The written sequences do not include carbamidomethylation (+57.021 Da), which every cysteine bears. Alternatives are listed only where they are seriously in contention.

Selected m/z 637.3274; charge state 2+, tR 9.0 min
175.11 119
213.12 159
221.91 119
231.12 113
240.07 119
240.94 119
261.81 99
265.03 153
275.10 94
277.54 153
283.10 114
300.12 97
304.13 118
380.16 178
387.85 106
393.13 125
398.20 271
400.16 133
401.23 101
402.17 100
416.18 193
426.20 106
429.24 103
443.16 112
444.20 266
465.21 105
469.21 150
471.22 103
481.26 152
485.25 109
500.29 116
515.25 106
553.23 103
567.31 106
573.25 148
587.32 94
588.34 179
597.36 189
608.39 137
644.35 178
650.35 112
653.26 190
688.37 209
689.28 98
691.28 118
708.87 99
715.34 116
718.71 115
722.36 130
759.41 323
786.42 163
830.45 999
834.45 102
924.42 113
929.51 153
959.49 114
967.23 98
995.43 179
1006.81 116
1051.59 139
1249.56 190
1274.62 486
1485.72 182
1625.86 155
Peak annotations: 587.32: y6, 688.37: y7 +T, 759.41: y8 +A, 830.45: y9 +A, 929.51: y10 +V, 444.20: b5, 515.25: b6 +A, 426.20: b5-18
Possible sequences: {"TGADVAATNAGGIR": "90%"}
Mods: none; Molecular formula: C51H88N18O20; Monoisotopic mass: 1272.6422 Da; Error: -1.6 ppm; Explained intensity: 22%; Source protein: 5'-nucleotidase family hydrolase (ush, Q9HPZ0); Residues: 361-374; Organism: Halobacterium salinarum; Neutral mass: 1272.640 Da; Residues whose order the peaks leave open: T1-D4, N9-R14

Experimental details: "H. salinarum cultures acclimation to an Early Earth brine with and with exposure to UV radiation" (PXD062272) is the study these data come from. Sample species: Halobacterium salinarum NRC-1. Experimental condition: strain: NRC-1; material: cell envelope extract; extract: cell envelope proteins, tryptic digest. enzyme=trypsin. Analysis was carried out on maXis.